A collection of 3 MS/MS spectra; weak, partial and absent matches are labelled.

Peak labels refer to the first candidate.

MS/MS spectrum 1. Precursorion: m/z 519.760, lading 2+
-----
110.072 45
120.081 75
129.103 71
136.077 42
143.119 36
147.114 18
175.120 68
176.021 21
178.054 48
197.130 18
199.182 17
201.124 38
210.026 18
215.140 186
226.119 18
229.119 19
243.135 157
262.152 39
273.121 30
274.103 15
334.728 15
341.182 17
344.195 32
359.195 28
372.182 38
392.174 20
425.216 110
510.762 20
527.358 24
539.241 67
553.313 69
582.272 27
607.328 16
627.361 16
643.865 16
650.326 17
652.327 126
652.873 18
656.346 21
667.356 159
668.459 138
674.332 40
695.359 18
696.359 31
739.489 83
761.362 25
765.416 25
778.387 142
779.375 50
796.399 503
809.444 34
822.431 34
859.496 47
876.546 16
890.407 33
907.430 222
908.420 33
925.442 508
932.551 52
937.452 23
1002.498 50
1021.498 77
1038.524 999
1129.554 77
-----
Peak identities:
mz,ion
175.120,y1
262.152,y2
425.216,y3
553.313,y4
667.356,y5
796.399,y6
925.442,y7
243.135,b2
372.182,b3
650.326,y5-NH3
778.387,y6-H2O
779.375,y6-NH3
907.430,y7-H2O
908.420,y7-NH3
215.140,a2
510.762,precursor-H2O(2+)
1038.524,precursor
136.077,imm. Y
Match: IEENKYSR (90%)
Theoretical neutral mass: 1037.5142 Da; Observed mass: 1037.505 Da

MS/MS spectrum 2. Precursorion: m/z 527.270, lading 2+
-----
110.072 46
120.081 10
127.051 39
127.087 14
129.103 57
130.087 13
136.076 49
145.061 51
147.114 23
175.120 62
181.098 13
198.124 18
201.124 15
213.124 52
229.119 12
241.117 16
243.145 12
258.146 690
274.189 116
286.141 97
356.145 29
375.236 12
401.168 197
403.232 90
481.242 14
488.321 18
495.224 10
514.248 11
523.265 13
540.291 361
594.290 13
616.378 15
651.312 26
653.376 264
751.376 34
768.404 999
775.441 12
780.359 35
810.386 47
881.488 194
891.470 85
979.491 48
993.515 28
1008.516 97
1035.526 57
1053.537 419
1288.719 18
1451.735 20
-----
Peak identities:
mz,ion
175.120,y1
274.189,y2
403.232,y3
540.291,y4
653.376,y5
768.404,y6
881.488,y7
286.141,b2
401.168,b3
514.248,b4
651.312,b5
780.359,b6
523.265,y4-NH3
751.376,y6-NH3
145.061,a1
258.146,a2
1053.537,precursor
201.124,internal ID-CO
229.119,internal ID
495.224,internal DIHE
110.072,imm. H
Match: (+57.02)-DIDIHEVR (70%) or D(+57.02)IDIHEVR (20%)
The peaks do not settle the modification site.
Observed mass: 1052.525 Da

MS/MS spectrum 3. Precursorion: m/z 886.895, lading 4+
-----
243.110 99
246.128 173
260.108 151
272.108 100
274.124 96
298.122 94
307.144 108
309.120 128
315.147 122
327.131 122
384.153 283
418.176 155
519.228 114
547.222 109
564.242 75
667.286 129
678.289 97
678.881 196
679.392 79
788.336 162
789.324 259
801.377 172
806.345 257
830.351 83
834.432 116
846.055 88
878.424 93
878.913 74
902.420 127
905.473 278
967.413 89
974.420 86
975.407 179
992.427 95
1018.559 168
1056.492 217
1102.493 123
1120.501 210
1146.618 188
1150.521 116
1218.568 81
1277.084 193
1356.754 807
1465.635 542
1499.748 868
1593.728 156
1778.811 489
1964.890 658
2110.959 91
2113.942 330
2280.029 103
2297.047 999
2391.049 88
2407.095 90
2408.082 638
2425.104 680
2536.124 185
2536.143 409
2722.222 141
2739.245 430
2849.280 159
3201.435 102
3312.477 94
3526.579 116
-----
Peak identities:
mz,ion
667.286,y5
830.351,y6
967.413,y7
1465.635,y11
1593.728,y12
1778.811,y14
1964.890,y15
1056.492,y16(2+)
2297.047,y18
2425.104,y19
1277.084,y20(2+)
2739.245,y21
3201.435,y25
564.242,b5
678.289,b6
806.345,b7
992.427,b8
2280.029,y18-NH3
2407.095,y19-H2O
2408.082,y19-NH3
2536.124,y20-NH3
2722.222,y21-NH3
2849.280,y22-H2O
3312.477,y26-NH3
327.131,b3-NH3
384.153,b4-NH3
547.222,b5-NH3
788.336,b7-H2O
789.324,b7-NH3
974.420,b8-H2O
975.407,b8-NH3
243.110,internal NQ
315.147,internal QW
Match: QSQGYNQWQQGQFWGQKPWSQHYHQGYY (98%)
Theoretical neutral mass: 3543.5558 Da; Observed mass: 3543.551 Da

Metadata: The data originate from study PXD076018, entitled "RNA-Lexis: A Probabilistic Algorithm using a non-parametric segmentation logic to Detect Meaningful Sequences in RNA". In terms of species, the sample is from Homo sapiens. The proteins were cleaved with trypsin. The instrument used was Orbitrap Exploris 480. Where isotope peaks gave a fragment's charge, it was converted to its singly charged m/z.